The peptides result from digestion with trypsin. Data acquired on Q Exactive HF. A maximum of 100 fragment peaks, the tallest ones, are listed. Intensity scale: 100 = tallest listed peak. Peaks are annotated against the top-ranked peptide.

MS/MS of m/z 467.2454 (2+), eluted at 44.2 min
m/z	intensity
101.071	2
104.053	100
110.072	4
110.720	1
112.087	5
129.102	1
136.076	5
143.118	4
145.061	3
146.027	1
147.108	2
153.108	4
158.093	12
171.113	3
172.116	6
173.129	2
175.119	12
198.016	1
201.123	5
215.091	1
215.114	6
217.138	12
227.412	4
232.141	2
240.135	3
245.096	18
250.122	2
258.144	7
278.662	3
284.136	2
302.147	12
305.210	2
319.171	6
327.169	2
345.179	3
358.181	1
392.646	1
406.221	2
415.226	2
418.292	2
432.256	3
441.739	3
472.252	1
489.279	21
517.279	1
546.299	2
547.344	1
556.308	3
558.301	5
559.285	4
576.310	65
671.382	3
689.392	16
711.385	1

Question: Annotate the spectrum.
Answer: 104.05 immonium M, 576.31 y6, 489.28 y5, 245.10 b2, 689.39 y7, 158.09 y1-NH3, 175.12 y1, 302.15 y3-NH3, 258.14 internal ISG, 215.11 y2-NH3, 319.17 y3, 112.09 immonium R-NH3, 201.12 internal IS, 558.30 y6-H2O, 559.29 y6-NH3, 143.12 internal GL-CO, 145.06 internal SG, 240.14 internal ISG-H2O, 171.11 internal GL, 432.26 y4, 345.18 internal SGLS, 671.38 y7-H2O, 232.14 y2, 173.13 internal IS-CO, 415.23 y4-NH3, 358.18 b3, 472.25 y5-NH3

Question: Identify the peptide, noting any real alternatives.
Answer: (ac)-AMISGLSGR
Confidence: 99%

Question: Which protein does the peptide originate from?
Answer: Myosin light chain kinase, smooth muscle (MYLK, A0A452ET89), residues 1733 to 1741 (other genes whose proteins hold it: 1).

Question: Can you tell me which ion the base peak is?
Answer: That's immonium M at m/z 104.053, in other words the immonium ion of methionine.

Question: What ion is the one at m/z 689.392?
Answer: m/z 689.392 is due to y7, that is, the last 7 residues (ISGLSGR), charge 1+.